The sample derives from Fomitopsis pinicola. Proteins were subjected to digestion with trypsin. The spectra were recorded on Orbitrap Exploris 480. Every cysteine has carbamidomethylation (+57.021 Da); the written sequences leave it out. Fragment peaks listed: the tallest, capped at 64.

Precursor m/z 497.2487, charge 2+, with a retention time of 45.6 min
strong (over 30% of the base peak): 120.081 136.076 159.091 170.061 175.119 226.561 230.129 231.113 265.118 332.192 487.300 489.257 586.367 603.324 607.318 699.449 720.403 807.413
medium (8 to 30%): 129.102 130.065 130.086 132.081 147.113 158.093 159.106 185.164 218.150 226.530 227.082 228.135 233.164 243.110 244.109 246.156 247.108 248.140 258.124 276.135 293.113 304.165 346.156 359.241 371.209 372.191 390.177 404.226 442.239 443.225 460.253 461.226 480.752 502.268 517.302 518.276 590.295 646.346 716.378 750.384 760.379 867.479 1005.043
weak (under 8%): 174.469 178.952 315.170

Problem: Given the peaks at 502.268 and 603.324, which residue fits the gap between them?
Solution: The gap equals 101.056 and corresponds to threonine (T), which has a residue mass of 101.048.

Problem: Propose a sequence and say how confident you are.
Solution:
- WGFTNVNR (near certain)

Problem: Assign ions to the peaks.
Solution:
m/z 175.119: y1
m/z 502.268: y4
m/z 603.324: y5
m/z 750.384: y6
m/z 807.413: y7
m/z 244.109: b2
m/z 158.093: y1-NH3
m/z 371.209: y3-NH3
m/z 120.081: immonium F
m/z 159.091: immonium W
Likely co-fragmented peptide: EYIVQIAR (2+), giving y2 246.156, b2 293.113, y3 359.241, y4 487.300, y5 586.367, y6 699.449